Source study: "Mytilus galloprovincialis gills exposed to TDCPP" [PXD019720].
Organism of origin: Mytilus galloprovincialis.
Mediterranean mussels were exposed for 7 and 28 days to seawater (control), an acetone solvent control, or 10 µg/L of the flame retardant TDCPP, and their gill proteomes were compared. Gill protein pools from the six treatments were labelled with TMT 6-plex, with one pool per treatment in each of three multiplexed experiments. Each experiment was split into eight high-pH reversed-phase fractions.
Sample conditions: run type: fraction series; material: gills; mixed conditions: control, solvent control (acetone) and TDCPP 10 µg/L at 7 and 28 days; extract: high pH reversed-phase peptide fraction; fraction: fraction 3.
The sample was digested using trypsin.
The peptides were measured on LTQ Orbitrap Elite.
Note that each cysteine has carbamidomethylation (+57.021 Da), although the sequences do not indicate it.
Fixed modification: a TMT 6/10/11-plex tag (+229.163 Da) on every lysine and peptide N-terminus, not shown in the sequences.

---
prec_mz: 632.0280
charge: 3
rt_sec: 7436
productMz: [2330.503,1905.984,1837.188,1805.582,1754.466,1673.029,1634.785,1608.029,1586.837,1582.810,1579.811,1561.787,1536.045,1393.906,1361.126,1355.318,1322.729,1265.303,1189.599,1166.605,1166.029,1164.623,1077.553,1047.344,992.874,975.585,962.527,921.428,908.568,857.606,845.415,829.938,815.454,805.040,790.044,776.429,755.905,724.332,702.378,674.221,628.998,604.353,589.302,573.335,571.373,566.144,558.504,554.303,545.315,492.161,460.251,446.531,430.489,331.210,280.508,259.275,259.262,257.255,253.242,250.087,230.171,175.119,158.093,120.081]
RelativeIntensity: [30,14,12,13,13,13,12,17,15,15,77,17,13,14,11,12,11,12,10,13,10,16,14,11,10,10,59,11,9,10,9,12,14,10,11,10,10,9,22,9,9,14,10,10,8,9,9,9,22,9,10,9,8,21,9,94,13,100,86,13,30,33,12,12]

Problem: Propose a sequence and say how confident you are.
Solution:
#1 TKEDFIEIEGVR: firm

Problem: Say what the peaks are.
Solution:
y1: 175.12
y3: 331.21
y4: 460.25
y5: 573.34
y6: 702.38
y7: 815.45
y8: 962.53
y9: 1077.55
y1-NH3: 158.09
F immonium: 120.08
intact tag: 230.17

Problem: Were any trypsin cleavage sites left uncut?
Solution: Missed after K2; count 1.

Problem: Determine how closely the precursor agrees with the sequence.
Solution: From the calculated m/z, 632.0277, an error of +0.4 ppm follows.